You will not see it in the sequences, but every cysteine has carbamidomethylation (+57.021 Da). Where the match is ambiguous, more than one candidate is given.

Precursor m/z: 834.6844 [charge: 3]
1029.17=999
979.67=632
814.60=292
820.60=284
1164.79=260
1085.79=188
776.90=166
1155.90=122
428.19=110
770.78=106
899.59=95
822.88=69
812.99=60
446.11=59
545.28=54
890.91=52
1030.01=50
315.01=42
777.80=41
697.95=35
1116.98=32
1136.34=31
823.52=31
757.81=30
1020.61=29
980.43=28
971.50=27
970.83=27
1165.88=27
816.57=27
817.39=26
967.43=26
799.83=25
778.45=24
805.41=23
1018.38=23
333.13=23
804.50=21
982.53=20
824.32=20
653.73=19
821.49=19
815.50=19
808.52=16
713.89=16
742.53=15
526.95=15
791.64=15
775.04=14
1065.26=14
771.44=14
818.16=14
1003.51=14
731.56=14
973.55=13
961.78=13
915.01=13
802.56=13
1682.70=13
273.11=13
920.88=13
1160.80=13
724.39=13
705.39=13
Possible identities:
#1 (+43.01)-MGTIVCQDCNEAIHYFEDEK: 40%
#2 another sequence or form: 60%
Measured neutral mass: 2501.031 Da
Fragment matches:
mz,ion
315.01,b3-H2O
333.13,b3
428.19,b4-H2O
446.11,b4
545.28,b5
697.95,y11 2+
757.81,y18 3+
770.78,y19-H2O 3+
776.90,y19 3+
805.41,a7
899.59,y14 2+
967.43,y7
979.67,y15 2+
1029.17,y16 2+
1085.79,y17 2+
1136.34,y18 2+
1155.90,y19-H2O 2+ or y19-NH3 2+
1164.79,y19 2+

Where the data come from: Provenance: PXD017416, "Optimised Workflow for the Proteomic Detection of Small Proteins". Sampled organism(s): Bacillus subtilis subsp. subtilis str. 168. Recorded for this sample: strain: 168 trp+; material: cells; extract: Lys-C digest; method: LTQ Orbitrap Elite, CID. Acquired with CID fragmentation. Fragment m/z values are accurate only to about 0.5.